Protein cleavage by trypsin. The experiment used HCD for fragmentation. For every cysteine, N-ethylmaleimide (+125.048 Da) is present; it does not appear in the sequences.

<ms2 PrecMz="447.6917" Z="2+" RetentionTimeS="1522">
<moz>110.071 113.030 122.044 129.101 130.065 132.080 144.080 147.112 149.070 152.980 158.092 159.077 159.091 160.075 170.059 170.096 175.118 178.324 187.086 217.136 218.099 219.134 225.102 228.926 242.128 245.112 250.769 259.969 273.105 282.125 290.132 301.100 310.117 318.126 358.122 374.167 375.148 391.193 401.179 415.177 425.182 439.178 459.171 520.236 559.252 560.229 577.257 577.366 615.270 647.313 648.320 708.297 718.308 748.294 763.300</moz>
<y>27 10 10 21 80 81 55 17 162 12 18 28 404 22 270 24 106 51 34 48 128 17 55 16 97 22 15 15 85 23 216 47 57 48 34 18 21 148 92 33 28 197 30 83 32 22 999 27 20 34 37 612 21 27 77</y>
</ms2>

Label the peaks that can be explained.
175.118 -> y1; 391.193 -> y3; 520.236 -> y4; 577.257 -> y5; 708.297 -> y6; 318.126 -> b2; 375.148 -> b3; 158.092 -> y1-NH3; 374.167 -> y3-NH3; 559.252 -> y5-H2O; 560.229 -> y5-NH3; 290.132 -> a2; 439.178 -> p-NH3++; 159.091 -> imm(W)

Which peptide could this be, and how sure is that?
WMGESER, 99%

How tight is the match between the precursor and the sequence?
The expected m/z is 447.6924, making the error -1.5 ppm.

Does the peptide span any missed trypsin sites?
None were missed.